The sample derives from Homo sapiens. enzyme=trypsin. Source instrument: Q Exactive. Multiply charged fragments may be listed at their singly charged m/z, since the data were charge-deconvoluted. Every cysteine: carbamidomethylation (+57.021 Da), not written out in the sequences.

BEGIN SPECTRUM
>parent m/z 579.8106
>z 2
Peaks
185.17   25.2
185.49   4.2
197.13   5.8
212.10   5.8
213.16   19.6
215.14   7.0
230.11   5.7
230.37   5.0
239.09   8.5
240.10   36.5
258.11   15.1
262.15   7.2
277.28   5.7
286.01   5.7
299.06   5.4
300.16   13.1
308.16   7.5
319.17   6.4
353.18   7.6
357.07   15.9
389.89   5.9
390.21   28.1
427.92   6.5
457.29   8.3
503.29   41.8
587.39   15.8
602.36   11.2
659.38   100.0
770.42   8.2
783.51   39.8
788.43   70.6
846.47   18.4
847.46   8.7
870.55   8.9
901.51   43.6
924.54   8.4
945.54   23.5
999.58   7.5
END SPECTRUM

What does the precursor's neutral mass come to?
Computed: 1157.607 Da. Method: (m/z − 1.00728) × 2.

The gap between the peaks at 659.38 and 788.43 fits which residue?
Taking the difference yields 129.05, in agreement with glutamate (E), residue mass 129.04.

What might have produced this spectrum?
EQLEGVLAGSR [99%]

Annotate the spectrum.
185.17 int VL-CO, 213.16 int VL, 230.11 a2, 240.10 b2-H2O, 258.11 b2, 262.15 y2, 300.16 int LEG, 319.17 y3, 353.18 b3-H2O, 390.21 y4, 503.29 y5, 602.36 y6, 659.38 y7, 770.42 y8-H2O, 788.43 y8, 901.51 y9

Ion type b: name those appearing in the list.
b2.

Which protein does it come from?
Capping protein, Arp2/3 and myosin-I linker protein 2 (CARMIL2, Q6F5E8), residues 834 to 844.